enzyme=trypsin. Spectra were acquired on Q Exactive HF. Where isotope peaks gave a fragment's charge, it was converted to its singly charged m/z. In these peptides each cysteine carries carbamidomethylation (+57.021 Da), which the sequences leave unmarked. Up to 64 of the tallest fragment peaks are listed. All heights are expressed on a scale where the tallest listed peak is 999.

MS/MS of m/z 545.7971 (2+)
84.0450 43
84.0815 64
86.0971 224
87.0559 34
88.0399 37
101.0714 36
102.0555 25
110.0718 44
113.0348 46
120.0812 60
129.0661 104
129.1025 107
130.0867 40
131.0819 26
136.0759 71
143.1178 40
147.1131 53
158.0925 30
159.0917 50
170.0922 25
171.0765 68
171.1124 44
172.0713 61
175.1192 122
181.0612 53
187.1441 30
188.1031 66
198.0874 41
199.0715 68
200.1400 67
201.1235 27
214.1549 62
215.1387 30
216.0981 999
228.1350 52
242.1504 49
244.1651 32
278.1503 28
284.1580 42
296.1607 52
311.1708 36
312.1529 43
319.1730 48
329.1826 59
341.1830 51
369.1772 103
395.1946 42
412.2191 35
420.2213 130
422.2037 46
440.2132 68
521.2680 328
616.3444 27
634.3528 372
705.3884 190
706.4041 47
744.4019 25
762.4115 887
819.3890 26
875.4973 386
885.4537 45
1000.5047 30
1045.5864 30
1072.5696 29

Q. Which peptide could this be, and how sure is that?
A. {"TNLGALTTGSR": 0.99}

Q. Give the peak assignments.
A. y1 = 175.1192, y3 = 319.1730, y4 = 420.2213, y5 = 521.2680, y6 = 634.3528, y7 = 705.3884, y8 = 762.4115, y9 = 875.4973, b2 = 216.0981, b3 = 329.1826, y1-NH3 = 158.0925, y6-H2O = 616.3444, y8-H2O = 744.4019, b2-H2O = 198.0874, b2-NH3 = 199.0715, b3-H2O = 311.1708, b3-NH3 = 312.1529, b4-NH3 = 369.1772, b5-NH3 = 440.2132, a2 = 188.1031, internal GA-CO = 101.0714, internal GA = 129.0661, internal LG-CO = 143.1178, internal LG = 171.1124, internal LT-CO = 187.1441, internal NL-CO = 200.1400, internal LT = 215.1387, internal NL = 228.1350, internal LGA = 242.1504, L/I immonium = 86.0971, N immonium = 87.0559